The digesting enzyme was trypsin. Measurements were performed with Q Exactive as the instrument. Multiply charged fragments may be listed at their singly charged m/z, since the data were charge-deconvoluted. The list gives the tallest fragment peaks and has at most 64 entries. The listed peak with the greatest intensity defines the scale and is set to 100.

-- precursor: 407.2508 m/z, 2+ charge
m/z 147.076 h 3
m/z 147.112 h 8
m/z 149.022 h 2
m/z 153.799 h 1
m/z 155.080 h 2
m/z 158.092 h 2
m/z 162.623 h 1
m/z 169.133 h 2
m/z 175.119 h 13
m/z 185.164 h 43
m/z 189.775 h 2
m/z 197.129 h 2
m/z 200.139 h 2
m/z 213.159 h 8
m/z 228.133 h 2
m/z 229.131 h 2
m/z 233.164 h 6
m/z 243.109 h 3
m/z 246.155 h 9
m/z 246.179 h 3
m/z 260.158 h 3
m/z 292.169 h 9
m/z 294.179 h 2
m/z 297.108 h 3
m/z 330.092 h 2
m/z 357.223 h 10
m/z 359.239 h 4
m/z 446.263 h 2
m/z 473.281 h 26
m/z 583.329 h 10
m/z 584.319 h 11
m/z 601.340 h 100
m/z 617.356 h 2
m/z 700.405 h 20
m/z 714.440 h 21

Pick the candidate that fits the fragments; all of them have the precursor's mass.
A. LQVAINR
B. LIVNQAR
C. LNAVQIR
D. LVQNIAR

Candidate D, LVQNIAR. b and y ion matches: 3 for A, 3 for B, 3 for C and 7 for D.

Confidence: almost certain, 99%
Ions assigned: 601.340 = y5, 185.164 = a2, 473.281 = y4, 700.405 = y6, 175.119 = y1, 246.155 = y2, 213.159 = b2, 359.239 = y3, 243.109 = int QN, 228.133 = int VQ, 200.139 = int VQ-CO, 158.092 = y1-NH3, 229.131 = y2-NH3